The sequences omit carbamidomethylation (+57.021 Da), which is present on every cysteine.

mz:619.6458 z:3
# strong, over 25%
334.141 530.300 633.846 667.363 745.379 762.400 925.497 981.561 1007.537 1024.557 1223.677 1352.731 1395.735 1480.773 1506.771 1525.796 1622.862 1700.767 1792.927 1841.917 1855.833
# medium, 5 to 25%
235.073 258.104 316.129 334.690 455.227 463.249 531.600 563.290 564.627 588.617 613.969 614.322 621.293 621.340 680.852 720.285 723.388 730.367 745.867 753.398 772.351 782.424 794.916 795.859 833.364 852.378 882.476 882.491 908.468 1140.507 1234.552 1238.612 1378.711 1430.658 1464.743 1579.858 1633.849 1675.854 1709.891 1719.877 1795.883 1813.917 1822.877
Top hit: M[+15.9949]SVQEEIVSK[+43.0058]HNQLR
Reliability: 90%
Mass error: -2.9 ppm; Cleavages seen: 10 of 14; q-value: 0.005; Protein: Cysteine-rich secretory protein 1 (Crisp1, Q03401); Precursor neutral mass: 1855.916 Da; Order not fixed by the main ion series: S9-K10, N12-R15
Explained peaks:
m/z 530.300: y4
m/z 667.363: y5
m/z 925.497: y7
m/z 463.249: y7^2
m/z 1024.557: y8
m/z 633.846: y10^2
m/z 1395.735: y11
m/z 762.400: y12^2
m/z 1622.862: y13
m/z 1709.891: y14
m/z 235.073: b2
m/z 334.141: b3
m/z 720.285: b6
m/z 833.364: b7
m/z 908.468: y7-NH3
m/z 1007.537: y8-NH3
m/z 1378.711: y11-NH3
m/z 1506.771: y12-NH3
m/z 753.398: y12-H2O^2
m/z 316.129: b3-H2O
m/z 613.969: prec-NH3^3

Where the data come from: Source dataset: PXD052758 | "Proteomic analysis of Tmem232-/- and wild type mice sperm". The sample material stems from Mus musculus. Sperm lysed in 8 M urea with protease inhibitors, sonicated, BCA-quantified, trypsin-digested, TMT-labelled; UPLC coupled to timsTOF Pro; MaxQuant search against UniProt mouse. Enzymatic digestion was performed using trypsin. These spectra were measured on timsTOF Pro. Where isotope peaks gave a fragment's charge, it was converted to its singly charged m/z.